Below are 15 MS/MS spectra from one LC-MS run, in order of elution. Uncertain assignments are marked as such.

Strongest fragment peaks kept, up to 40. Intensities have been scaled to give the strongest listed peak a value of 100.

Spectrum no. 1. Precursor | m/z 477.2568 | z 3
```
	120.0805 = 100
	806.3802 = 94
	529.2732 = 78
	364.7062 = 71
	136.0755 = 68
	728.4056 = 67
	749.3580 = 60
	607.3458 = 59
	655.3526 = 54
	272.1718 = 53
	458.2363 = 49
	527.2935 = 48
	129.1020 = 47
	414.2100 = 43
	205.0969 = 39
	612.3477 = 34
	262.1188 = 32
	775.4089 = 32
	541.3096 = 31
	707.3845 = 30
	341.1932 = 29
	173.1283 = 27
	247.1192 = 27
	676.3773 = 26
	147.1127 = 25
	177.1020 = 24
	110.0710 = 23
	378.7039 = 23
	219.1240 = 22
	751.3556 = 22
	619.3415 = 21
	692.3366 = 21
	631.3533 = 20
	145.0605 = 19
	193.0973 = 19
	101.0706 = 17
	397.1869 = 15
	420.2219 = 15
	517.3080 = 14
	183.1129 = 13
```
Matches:
1) [Acetyl]-RNTLQYASLHGK - 75%
Labelled peaks: 136.0755 imm Y, 655.3526 b_5, 527.2935 b_4, 129.1020 y_1-H2O, 414.2100 b_3, 612.3477 y_6, 775.4089 y_7, 541.3096 y_5, 341.1932 y_3, 147.1127 y_1, 110.0710 imm H, 101.0706 imm Q, 397.1869 b_3-NH3

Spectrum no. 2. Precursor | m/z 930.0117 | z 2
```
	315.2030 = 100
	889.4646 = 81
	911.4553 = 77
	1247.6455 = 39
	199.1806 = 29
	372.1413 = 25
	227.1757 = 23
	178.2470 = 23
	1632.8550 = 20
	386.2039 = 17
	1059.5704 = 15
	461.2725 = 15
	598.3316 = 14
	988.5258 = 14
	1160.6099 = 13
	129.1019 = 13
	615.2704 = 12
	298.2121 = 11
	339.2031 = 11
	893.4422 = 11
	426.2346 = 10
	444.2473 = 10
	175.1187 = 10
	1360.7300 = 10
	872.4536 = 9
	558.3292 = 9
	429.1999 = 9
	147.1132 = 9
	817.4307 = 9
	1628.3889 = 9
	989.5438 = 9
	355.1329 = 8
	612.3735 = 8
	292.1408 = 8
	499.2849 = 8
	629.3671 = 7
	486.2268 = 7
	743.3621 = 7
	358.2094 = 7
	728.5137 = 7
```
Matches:
1) IIASNLSTAVPH[Carbamidomethyl]HSLNK - 70%
Labelled peaks: 889.4646 y_7, 1247.6455 y_11, 199.1806 a_2, 227.1757 b_2, 1632.8550 y_15, 386.2039 internal IASN, 1059.5704 y_9, 461.2725 y_4, 598.3316 y_5, 988.5258 y_8, 1160.6099 y_10, 129.1019 y_1-H2O, 298.2121 b_3, 444.2473 y_4-NH3, 1360.7300 y_12, 429.1999 internal PH[Carbamidomethyl]H, 147.1132 y_1, 612.3735 b_6, 292.1408 internal PH[Carbamidomethyl], 499.2849 b_5, 743.3621 internal PH[Carbamidomethyl]HSLN

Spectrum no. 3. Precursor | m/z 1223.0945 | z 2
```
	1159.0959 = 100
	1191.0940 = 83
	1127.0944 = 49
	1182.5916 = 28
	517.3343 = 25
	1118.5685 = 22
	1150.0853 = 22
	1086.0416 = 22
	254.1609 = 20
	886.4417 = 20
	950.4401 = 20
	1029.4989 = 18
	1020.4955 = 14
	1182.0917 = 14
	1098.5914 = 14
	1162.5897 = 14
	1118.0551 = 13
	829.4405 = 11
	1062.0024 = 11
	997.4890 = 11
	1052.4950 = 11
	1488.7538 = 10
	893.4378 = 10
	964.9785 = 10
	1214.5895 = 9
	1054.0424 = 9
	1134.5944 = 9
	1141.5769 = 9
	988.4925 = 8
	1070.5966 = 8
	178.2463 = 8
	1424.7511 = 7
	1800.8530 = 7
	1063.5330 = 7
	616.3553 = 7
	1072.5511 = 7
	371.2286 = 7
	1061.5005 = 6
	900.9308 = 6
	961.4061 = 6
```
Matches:
1) RPGLM[Dioxidation]YTDLVMKDM[Oxidation]NDKEIK - 20%
2) RPGLMYTDLVM[Dioxidation]KDM[Oxidation]NDKEIK - 15%
The doubt is over which residue is modified.
Labelled peaks, assuming the first: 1191.0940 precursor-CH4SO 2+, 517.3343 y_4, 1118.5685 y_9-H2O, 254.1609 b_2, 829.4405 y_7-CH4SO, 893.4378 y_7, 1214.5895 precursor-NH3 2+, 371.2286 y_3-H2O, 1061.5005 b_9-H2O

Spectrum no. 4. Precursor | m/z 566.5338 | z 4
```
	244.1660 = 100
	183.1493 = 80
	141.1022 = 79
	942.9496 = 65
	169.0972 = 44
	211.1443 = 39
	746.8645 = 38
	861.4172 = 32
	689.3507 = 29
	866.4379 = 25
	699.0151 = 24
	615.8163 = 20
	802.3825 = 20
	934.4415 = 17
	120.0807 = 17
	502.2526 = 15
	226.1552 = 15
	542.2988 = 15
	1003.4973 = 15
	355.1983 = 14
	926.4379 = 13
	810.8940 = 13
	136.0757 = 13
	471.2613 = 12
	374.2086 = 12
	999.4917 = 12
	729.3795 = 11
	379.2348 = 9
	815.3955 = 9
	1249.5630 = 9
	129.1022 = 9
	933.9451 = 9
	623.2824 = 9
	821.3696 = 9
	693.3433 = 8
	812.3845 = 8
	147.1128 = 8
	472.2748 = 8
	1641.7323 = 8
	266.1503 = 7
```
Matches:
1) APPIYTQDFNLHHQEVEPK - 99%
Error: -0.4 ppm
Labelled peaks: 244.1660 y_2, 183.1493 internal PI-CO, 141.1022 a_2, 942.9496 y_15 2+, 169.0972 b_2, 211.1443 internal PI, 746.8645 y_12 2+, 861.4172 y_14 2+, 689.3507 y_11 2+, 866.4379 y_7, 699.0151 y_17 3+, 615.8163 y_10 2+, 802.3825 y_13-NH3 2+, 934.4415 y_15-NH3 2+, 120.0807 imm F, 502.2526 y_8 2+, 226.1552 y_2-H2O, 542.2988 b_5, 1003.4973 y_8, 355.1983 y_3-H2O, 810.8940 y_13 2+, 136.0757 imm Y, 471.2613 internal PPIY, 374.2086 internal PIY, 999.4917 y_16 2+, 729.3795 y_6, 379.2348 b_4, 129.1022 y_1-H2O, 933.9451 y_15-H2O 2+, 147.1128 y_1, 472.2748 y_4, 266.1503 b_3

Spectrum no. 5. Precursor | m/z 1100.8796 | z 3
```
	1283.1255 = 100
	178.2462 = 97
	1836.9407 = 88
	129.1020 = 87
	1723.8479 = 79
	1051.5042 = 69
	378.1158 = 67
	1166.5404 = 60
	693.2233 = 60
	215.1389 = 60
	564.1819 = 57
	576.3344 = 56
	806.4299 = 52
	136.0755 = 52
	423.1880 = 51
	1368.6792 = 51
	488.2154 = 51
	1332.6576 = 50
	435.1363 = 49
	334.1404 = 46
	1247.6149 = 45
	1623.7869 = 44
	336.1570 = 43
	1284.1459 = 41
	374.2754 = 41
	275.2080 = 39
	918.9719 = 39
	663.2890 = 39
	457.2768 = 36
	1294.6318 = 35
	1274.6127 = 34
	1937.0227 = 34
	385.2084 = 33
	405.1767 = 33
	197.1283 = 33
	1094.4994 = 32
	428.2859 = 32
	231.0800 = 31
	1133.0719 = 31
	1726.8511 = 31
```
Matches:
1) LTSTYAVANN[Deamidated]GGNTVITTNLKDNMTESDVKK - 75%
2) LTSTYAVAN[Deamidated]NGGNTVITTNLKDNMTESDVKK - 10%
The doubt is over which residue is modified.
Labelled peaks, assuming the first: 1283.1255 y_24 2+, 1836.9407 y_16, 129.1020 y_1-H2O, 1723.8479 y_15, 1051.5042 y_9, 1166.5404 y_10, 215.1389 b_2, 576.3344 y_5, 806.4299 y_7, 136.0755 imm Y, 423.1880 internal STYA, 1332.6576 y_25 2+, 1247.6149 y_23 2+, 336.1570 internal TYA, 374.2754 y_3, 275.2080 y_2, 918.9719 y_16 2+, 457.2768 internal TNLK, 1294.6318 y_11, 1274.6127 y_24-NH3 2+, 385.2084 b_4-H2O, 197.1283 b_2-H2O, 1133.0719 y_21 2+

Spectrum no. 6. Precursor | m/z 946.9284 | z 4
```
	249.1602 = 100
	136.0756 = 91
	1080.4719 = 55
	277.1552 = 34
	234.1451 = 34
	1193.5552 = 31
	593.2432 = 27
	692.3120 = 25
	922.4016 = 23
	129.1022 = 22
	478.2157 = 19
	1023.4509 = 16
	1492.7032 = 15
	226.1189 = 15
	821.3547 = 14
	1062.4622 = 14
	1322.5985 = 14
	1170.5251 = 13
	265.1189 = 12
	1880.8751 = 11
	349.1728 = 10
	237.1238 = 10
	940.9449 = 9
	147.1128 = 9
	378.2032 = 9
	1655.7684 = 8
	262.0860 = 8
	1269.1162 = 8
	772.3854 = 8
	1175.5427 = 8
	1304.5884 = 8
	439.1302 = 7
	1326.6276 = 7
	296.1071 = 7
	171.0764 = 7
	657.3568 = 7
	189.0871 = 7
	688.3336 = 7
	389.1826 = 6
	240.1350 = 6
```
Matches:
1) IYTSTC[Carbamidomethyl]YDEN[Deamidated]GKDVEKPQYGLELGTTEVDEDSK - 90%
Error: +0.3 ppm
Labelled peaks: 249.1602 a_2, 136.0756 imm Y, 1080.4719 y_10, 277.1552 b_2, 234.1451 y_2, 1193.5552 y_11, 593.2432 y_5, 692.3120 y_6, 922.4016 y_8, 129.1022 y_1-H2O, 478.2157 y_4, 1023.4509 y_9, 1492.7032 y_14, 226.1189 internal PQ, 821.3547 y_7, 1062.4622 y_10-H2O, 1322.5985 y_12, 265.1189 internal YT, 1880.8751 y_17, 349.1728 y_3, 237.1238 internal YT-CO, 940.9449 y_17 2+, 147.1128 y_1, 378.2032 b_3, 1655.7684 y_15, 262.0860 internal TC[Carbamidomethyl], 1269.1162 y_23 2+, 1175.5427 y_11-H2O, 1304.5884 y_12-H2O, 439.1302 internal C[Carbamidomethyl]YD, 1326.6276 y_24 2+, 171.0764 internal TS-H2O, 189.0871 internal TS, 688.3336 internal PQYGLE, 389.1826 internal PQY

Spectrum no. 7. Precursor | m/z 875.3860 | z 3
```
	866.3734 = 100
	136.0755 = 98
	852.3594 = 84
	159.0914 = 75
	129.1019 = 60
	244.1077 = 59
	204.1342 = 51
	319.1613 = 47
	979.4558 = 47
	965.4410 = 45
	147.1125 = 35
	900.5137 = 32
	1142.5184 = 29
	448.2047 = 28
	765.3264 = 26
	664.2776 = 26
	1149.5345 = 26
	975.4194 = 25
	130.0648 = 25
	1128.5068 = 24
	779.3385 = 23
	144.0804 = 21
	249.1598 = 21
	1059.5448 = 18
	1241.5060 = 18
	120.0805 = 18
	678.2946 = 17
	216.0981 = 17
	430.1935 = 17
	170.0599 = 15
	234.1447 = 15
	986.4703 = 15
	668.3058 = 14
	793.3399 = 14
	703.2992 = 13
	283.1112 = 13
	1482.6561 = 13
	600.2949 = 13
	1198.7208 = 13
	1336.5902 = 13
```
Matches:
1) WGLGWKEEYGEM[Oxidation]YLSTSE[Methyl]EDGK - 70%
2) WGLGWKEEYGE[Methyl]M[Oxidation]YLSTSEEDGK - 5%
The doubt is over which residue is modified.
Labelled peaks, assuming the first: 866.3734 y_8, 136.0755 imm Y, 159.0914 imm W, 129.1019 y_1-H2O, 244.1077 b_2, 204.1342 y_2, 319.1613 y_3, 979.4558 y_9, 147.1125 y_1, 1142.5184 y_10, 448.2047 y_4, 1149.5345 b_9, 779.3385 y_7, 678.2946 y_6, 430.1935 y_4-H2O, 986.4703 b_8, 668.3058 b_11 2+, 600.2949 b_5

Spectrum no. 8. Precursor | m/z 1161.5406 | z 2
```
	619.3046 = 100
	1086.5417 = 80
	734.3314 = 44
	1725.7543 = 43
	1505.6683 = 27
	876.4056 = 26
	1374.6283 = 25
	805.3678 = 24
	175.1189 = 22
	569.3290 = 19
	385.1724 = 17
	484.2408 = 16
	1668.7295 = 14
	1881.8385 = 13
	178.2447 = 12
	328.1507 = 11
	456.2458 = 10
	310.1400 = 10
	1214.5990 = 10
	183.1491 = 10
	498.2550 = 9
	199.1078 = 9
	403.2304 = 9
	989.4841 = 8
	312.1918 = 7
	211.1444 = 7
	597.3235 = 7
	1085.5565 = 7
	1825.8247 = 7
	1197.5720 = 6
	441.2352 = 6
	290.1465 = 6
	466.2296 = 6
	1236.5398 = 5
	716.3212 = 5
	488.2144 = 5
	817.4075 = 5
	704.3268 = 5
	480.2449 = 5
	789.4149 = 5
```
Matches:
1) LPTEGVGYMC[Carbamidomethyl]QPLAAN[Deamidated]SEIDR - 99%
Error: -0.1 ppm
Labelled peaks: 619.3046 y_5, 1086.5417 y_10, 734.3314 y_6, 1725.7543 y_15, 1505.6683 y_13, 876.4056 y_8, 1374.6283 y_12, 805.3678 y_7, 175.1189 y_1, 569.3290 a_6, 385.1724 internal PTEG, 484.2408 internal PTEGV, 1668.7295 y_14, 1881.8385 y_17, 328.1507 internal PTE, 310.1400 internal PTE-H2O, 1214.5990 y_11, 183.1491 a_2, 498.2550 b_5, 199.1078 internal PT, 403.2304 y_3, 989.4841 y_9, 312.1918 b_3, 211.1444 b_2, 597.3235 b_6, 1197.5720 y_11-NH3, 441.2352 b_4, 290.1465 y_2, 1236.5398 b_11, 716.3212 y_6-H2O, 817.4075 b_8, 480.2449 b_5-H2O, 789.4149 a_8

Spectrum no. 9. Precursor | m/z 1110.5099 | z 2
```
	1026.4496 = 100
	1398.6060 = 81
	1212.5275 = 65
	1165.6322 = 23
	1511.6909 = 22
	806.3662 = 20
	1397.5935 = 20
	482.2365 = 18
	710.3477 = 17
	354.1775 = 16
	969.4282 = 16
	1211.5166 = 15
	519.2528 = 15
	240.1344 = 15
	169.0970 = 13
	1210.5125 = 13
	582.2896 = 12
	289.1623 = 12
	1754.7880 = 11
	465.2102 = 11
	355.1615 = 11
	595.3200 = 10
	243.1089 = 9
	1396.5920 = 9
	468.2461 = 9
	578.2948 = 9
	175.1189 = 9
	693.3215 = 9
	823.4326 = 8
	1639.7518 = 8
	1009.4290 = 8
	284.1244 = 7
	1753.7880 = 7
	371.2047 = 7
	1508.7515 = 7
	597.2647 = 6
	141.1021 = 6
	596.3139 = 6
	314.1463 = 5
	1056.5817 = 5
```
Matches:
1) IDPAANQIWWGYQADGEER with an M+1 precursor - 90%
Labelled peaks: 1397.5935 y_11 isotope, 710.3477 b_7, 1211.5166 y_10 isotope, 1210.5125 y_10, 582.2896 b_6, 1396.5920 y_11, 468.2461 b_5, 175.1189 y_1, 693.3215 b_7-NH3, 823.4326 b_8

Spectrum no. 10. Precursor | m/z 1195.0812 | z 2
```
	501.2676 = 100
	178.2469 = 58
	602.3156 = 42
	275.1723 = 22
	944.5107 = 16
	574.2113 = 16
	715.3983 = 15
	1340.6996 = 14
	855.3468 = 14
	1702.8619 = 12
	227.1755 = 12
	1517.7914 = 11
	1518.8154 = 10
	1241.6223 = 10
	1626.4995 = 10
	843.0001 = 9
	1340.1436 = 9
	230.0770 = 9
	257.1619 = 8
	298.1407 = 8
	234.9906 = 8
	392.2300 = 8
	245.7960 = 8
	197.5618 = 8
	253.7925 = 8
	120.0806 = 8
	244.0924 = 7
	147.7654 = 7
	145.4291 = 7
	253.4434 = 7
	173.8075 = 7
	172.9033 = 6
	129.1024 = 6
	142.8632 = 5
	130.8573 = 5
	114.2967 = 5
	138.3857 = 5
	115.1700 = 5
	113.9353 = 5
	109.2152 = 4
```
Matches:
1) DNTNELGQIVDM[Oxidation]VTQLTPEQK - 90%
Error: -0.0 ppm
Labelled peaks: 501.2676 y_4, 602.3156 y_5, 275.1723 y_2, 944.5107 y_8, 574.2113 b_5, 715.3983 y_6, 1340.6996 y_12-CH4SO, 855.3468 b_8-NH3, 1702.8619 y_15, 1517.7914 y_13, 230.0770 b_2, 257.1619 y_2-H2O, 244.0924 internal NE, 129.1024 y_1-H2O

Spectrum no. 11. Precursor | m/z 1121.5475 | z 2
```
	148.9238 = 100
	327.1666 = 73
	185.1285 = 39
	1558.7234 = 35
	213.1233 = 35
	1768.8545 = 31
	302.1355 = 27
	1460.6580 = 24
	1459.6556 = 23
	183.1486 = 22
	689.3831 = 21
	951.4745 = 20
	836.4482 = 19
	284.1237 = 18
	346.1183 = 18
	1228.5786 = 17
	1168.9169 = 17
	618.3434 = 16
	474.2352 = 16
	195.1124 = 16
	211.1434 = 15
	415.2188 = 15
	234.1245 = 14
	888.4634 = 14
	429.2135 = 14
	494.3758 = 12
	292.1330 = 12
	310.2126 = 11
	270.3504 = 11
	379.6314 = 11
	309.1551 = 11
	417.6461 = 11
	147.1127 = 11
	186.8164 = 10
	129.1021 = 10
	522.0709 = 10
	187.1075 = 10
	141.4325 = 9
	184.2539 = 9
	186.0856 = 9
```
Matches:
1) [Acetyl]-GLNFPIVC[Carbamidomethyl]ANYDFAGTELAK - 75%
Labelled peaks: 327.1666 b_3, 185.1285 a_2, 1558.7234 y_14, 213.1233 b_2, 1768.8545 y_16, 1460.6580 y_13 isotope, 1459.6556 y_13, 183.1486 internal PI-CO, 689.3831 y_7, 951.4745 y_9, 836.4482 y_8, 346.1183 internal C[Carbamidomethyl]AN, 1228.5786 y_11, 618.3434 y_6, 474.2352 b_4, 195.1124 b_2-H2O, 211.1434 internal PI, 415.2188 internal TELA, 310.2126 internal PIV, 309.1551 b_3-H2O, 147.1127 y_1, 129.1021 y_1-H2O, 186.0856 internal AN

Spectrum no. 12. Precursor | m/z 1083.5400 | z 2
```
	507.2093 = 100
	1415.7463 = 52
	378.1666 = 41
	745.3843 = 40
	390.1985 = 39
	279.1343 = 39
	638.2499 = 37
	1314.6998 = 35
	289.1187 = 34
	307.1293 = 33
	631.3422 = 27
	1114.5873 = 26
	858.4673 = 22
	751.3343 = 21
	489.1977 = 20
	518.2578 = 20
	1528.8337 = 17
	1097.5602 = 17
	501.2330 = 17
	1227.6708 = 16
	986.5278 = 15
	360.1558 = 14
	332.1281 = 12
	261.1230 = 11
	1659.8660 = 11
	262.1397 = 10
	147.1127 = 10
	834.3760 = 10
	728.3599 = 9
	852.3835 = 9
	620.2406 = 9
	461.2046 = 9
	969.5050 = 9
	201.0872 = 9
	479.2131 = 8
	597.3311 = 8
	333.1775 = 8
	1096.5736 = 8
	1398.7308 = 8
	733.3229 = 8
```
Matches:
1) [Acetyl]-TYAEMLTSLQQLNLQGADK - 85%
Error: -0.9 ppm
Labelled peaks: 507.2093 b_4, 1415.7463 y_13, 378.1666 b_3, 745.3843 y_7, 390.1985 y_4, 279.1343 a_2, 638.2499 b_5, 1314.6998 y_12, 289.1187 b_2-H2O, 307.1293 b_2, 631.3422 y_6, 1114.5873 y_10, 858.4673 y_8, 751.3343 b_6, 489.1977 b_4-H2O, 518.2578 y_5, 1528.8337 y_14, 1097.5602 y_10-NH3, 501.2330 y_5-NH3, 1227.6708 y_11, 986.5278 y_9, 360.1558 b_3-H2O, 332.1281 internal AEM, 1659.8660 y_15, 262.1397 y_2, 147.1127 y_1, 834.3760 b_7-H2O, 728.3599 y_7-NH3, 852.3835 b_7, 620.2406 b_5-H2O, 969.5050 y_9-NH3, 201.0872 internal AE, 479.2131 a_4, 333.1775 y_3, 1096.5736 y_10-H2O, 1398.7308 y_13-NH3, 733.3229 b_6-H2O

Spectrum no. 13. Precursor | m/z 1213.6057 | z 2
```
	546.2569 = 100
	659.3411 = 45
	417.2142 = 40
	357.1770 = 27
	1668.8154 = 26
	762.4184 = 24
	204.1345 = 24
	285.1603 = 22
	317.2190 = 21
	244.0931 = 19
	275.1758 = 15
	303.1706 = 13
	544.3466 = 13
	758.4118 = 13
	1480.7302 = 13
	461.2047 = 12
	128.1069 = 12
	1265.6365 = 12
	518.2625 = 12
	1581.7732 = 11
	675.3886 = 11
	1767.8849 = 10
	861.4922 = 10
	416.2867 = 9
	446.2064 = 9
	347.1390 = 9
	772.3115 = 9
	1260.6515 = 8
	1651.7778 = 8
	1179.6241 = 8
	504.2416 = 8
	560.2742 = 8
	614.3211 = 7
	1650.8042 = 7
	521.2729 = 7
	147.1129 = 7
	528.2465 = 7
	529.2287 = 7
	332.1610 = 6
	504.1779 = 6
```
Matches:
1) [Acetyl]-IFNELVSTNTSSTEVSMQVIGK - 90%
Error: -3.2 ppm
Labelled peaks: 546.2569 b_4, 659.3411 b_5, 417.2142 b_3, 357.1770 internal NEL, 1668.8154 y_16, 762.4184 y_7, 204.1345 y_2, 285.1603 b_2-H2O, 317.2190 y_3, 244.0931 internal NE, 275.1758 a_2, 303.1706 b_2, 544.3466 y_5, 758.4118 b_6, 1480.7302 y_14, 128.1069 a_1, 1265.6365 y_12, 518.2625 a_4, 1581.7732 y_15, 675.3886 y_6, 1767.8849 y_17, 861.4922 y_8, 416.2867 y_4, 446.2064 internal VSMQ, 347.1390 internal SMQ, 1651.7778 y_16-NH3, 1650.8042 y_16-H2O, 147.1129 y_1, 528.2465 b_4-H2O, 529.2287 b_4-NH3

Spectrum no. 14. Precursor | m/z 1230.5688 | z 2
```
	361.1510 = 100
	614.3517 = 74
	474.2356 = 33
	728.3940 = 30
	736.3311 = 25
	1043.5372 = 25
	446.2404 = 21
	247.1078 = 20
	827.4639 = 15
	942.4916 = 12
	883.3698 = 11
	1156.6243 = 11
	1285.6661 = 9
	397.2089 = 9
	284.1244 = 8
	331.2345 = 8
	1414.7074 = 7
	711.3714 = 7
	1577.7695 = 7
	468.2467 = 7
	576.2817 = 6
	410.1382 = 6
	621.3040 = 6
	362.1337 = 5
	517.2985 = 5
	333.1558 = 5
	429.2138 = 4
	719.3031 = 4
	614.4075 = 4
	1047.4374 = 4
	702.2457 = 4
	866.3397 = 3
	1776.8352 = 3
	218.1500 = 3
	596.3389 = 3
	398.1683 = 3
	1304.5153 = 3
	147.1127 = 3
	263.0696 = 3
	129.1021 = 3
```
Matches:
1) [Delta:H(2)C(2)]-YGNLFDM[Oxidation]YEEITDVNPGELAK - 85%
Error: +1.1 ppm
Labelled peaks: 361.1510 b_3, 614.3517 y_6, 474.2356 b_4, 728.3940 y_7, 736.3311 b_6, 1043.5372 y_10, 446.2404 a_4, 247.1078 b_2, 827.4639 y_8, 942.4916 y_9, 883.3698 b_7, 1156.6243 y_11, 1285.6661 y_12, 397.2089 internal PGEL, 284.1244 internal PGE, 331.2345 y_3, 1414.7074 y_13, 711.3714 y_7-NH3, 1577.7695 y_14, 468.2467 internal PGELA, 410.1382 internal FDM[Oxidation], 621.3040 b_5, 517.2985 y_5, 333.1558 a_3, 719.3031 b_6-NH3, 866.3397 b_7-NH3, 218.1500 y_2, 596.3389 y_6-H2O, 398.1683 internal NPGE, 1304.5153 b_10, 147.1127 y_1, 263.0696 internal DM[Oxidation], 129.1021 y_1-H2O

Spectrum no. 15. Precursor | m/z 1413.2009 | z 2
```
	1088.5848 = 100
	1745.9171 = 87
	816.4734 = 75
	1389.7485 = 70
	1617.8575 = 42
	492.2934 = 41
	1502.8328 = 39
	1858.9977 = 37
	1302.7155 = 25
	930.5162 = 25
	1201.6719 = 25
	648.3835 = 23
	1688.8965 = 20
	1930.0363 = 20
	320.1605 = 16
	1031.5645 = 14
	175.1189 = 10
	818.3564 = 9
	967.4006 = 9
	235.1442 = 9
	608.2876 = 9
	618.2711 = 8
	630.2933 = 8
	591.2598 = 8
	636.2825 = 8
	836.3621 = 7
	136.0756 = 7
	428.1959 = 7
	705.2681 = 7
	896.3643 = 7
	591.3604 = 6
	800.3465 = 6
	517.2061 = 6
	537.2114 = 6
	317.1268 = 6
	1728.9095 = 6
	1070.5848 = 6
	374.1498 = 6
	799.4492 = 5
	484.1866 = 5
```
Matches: no peptide assigned

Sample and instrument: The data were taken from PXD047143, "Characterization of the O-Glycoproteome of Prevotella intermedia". The specimen is from Prevotella intermedia ATCC 25611 = DSM 20706. Experimental condition: strain: ATCC 25611. Digestion was done with trypsin. Instrument: Orbitrap Fusion Lumos.